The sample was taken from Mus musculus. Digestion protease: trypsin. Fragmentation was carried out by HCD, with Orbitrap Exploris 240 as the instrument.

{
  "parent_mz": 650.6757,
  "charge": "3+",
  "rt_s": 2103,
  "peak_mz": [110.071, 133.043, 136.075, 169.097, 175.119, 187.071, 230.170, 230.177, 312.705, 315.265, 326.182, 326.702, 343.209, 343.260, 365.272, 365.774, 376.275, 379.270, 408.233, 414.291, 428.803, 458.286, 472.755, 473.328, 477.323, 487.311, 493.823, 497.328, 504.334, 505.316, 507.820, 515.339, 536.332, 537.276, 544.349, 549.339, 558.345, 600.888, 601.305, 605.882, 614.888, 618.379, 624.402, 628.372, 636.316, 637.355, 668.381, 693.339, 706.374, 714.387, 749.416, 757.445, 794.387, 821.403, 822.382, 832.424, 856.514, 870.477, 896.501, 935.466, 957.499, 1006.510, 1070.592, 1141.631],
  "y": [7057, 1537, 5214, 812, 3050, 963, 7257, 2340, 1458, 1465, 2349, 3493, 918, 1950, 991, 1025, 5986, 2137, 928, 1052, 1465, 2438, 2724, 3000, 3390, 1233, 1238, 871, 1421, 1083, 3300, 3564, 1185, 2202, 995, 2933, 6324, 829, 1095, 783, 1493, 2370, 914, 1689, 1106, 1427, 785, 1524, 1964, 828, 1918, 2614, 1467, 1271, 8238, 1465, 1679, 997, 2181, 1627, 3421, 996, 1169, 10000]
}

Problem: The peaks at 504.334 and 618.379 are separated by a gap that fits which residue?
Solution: Taking the difference yields 114.045, in agreement with asparagine (N), residue mass 114.043.

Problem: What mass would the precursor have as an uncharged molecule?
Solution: Subtract 1.00728 from the m/z and multiply the result by 3: 1949.005 Da.

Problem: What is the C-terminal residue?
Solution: Lysine (K).

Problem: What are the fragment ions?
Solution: y1 +K(+229.16) at 376.28, y2 +Q at 504.33, y3 +N at 618.38, y4 +M at 749.42, y6 +EQ at 1006.51, b2 +(+229.16)-AI at 414.29, b3 +T at 515.34, b4^2 +H at 326.70, b5^2 +Y at 408.23, b6^2 +E at 472.76, b7^2 +E at 537.28, b8^2 +Q at 601.31, y2-NH3 at 487.31, b3-H2O at 497.33, H immonium at 110.07, Y immonium at 136.08, whole tag at 230.17

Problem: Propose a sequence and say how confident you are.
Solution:
#1 (+229.16)-AITHYEEQMNQK(+229.16) - 99%

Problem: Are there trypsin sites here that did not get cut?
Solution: Missed cleavages: none.

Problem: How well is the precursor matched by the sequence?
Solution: The calculated m/z comes out at 650.6767, for an error of -1.5 ppm.